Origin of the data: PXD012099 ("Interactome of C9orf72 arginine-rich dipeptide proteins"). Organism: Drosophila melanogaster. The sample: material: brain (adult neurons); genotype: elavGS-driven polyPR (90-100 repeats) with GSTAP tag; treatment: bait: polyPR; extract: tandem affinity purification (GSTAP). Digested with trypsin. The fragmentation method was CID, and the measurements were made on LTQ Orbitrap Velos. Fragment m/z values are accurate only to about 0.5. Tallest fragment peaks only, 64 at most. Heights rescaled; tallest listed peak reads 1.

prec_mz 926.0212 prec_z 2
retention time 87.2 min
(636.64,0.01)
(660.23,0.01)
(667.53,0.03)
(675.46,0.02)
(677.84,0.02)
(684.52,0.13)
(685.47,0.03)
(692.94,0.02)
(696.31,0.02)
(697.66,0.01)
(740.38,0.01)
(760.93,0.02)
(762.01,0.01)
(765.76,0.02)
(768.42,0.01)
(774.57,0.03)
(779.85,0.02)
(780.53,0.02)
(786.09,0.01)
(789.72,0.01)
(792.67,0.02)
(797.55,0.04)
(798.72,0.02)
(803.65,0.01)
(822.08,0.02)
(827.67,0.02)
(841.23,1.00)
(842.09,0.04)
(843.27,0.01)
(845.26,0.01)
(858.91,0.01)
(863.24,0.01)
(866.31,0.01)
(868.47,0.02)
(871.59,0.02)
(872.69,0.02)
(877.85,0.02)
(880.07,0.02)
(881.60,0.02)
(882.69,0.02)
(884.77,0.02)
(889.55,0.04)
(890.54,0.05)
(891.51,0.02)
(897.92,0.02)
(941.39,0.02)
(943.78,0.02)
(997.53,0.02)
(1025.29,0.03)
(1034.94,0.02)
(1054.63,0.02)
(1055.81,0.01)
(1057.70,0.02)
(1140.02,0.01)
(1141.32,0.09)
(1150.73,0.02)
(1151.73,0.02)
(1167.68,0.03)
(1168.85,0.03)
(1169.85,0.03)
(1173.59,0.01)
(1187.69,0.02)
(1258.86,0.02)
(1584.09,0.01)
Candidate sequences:
1. GLPPVEAYLNIPE[Carbamidomethyl]LIR (confidence 70%)
2. other (confidence 30%)
Labelled peaks:
667.53 → y_5-NH3
684.52 → y_5
685.47 → y_5 isotope
797.55 → y_6
798.72 → y_6 isotope
841.23 → y_14++
1150.73 → b_11-NH3
1151.73 → b_11-NH3 isotope
1167.68 → b_11
1168.85 → b_11 isotope
1169.85 → y_9-H2O
1187.69 → y_9